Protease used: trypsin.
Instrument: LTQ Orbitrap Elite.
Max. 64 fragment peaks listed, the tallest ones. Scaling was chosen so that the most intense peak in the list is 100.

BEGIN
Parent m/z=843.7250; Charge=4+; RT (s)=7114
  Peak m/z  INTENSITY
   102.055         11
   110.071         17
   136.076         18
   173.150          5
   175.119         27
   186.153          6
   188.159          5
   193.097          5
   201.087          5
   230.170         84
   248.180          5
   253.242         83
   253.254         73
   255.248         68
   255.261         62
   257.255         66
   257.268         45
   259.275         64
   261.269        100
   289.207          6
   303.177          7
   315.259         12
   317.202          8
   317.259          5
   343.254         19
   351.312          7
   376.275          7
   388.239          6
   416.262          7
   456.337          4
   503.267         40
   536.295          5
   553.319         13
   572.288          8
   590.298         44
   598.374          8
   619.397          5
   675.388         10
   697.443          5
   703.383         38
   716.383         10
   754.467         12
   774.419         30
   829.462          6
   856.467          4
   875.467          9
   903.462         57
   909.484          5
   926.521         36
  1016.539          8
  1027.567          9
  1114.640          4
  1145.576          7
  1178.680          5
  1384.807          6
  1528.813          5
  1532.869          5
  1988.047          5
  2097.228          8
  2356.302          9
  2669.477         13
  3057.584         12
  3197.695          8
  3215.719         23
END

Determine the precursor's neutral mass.
Result 3370.871 Da; calc: (m/z − 1.00728) × 4.

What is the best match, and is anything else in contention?
[TMT6plex]-SADSLAEIEEQEK[TMT6plex]VK[TMT6plex]TPLYHIQR
Chance of being right: 99%
Competing matches: -

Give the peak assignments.
102.055 [immonium E]; 110.071 [immonium H]; 136.076 [immonium Y]; 175.119 [y(1)]; 230.170 [whole tag]; 289.207 [a(1)]; 303.177 [y(2)]; 317.202 [b(1)]; 388.239 [b(2)]; 416.262 [y(3)]; 503.267 [b(3)]; 536.295 [y(4)-NH3]; 553.319 [y(4)]; 572.288 [b(4)-H2O]; 590.298 [b(4)]; 675.388 [a(5)]; 703.383 [b(5)]; 716.383 [y(5)]; 774.419 [b(6)]; 829.462 [y(6)]; 875.467 [a(7)]; 903.462 [b(7)]; 926.521 [y(7)]; 1016.539 [b(8)]; 1027.567 [y(8)]; 1178.680 [y(15) 2+]; 1988.047 [b(14)]; 2669.477 [y(18)]

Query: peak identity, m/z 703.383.
The ion b(5) gives the peak at m/z 703.383; it corresponds to the first 5 residues (SADSL), charge 1+.

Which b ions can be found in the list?
b1, b2, b3, b4, b5, b6, b7, b8 and b14.